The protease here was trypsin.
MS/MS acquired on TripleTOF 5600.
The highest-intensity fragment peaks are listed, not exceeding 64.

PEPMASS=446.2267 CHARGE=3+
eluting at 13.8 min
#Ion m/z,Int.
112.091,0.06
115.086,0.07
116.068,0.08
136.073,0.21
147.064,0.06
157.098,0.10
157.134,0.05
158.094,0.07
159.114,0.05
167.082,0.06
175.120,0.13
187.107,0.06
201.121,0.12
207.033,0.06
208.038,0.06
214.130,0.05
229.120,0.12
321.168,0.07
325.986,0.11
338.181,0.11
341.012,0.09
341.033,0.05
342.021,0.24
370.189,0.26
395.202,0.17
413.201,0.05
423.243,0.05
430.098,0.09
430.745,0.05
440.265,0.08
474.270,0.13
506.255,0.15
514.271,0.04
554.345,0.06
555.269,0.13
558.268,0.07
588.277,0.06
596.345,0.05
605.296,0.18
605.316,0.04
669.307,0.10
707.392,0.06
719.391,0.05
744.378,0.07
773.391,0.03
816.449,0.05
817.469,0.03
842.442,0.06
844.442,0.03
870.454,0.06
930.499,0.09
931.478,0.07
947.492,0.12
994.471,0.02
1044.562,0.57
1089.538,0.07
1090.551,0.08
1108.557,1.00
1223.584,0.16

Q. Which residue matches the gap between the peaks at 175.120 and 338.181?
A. Gap: 163.061 | Match: tyrosine (Y) | Residue mass: 163.063

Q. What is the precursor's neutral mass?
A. It is 1335.658 Da, since (m/z − 1.00728) × 3 gives that value.

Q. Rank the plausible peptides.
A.
1. IDPSVRPSM[Oxidation]YR (very high, 99%)

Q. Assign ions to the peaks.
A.
| m/z | ion |
|---|---|
| 175.120 | y1 |
| 338.181 | y2 |
| 669.307 | y5 |
| 506.255 | y8^2 |
| 1108.557 | y9 |
| 370.189 | y9^3 |
| 1223.584 | y10 |
| 229.120 | b2 |
| 413.201 | b4 |
| 158.094 | y1-17 |
| 994.471 | y8-17 |
| 1044.562 | y9-64 |
| 1090.551 | y9-18 |
| 201.121 | a2 |
| 440.265 | int. PSVR |
| 136.073 | Imm-Y |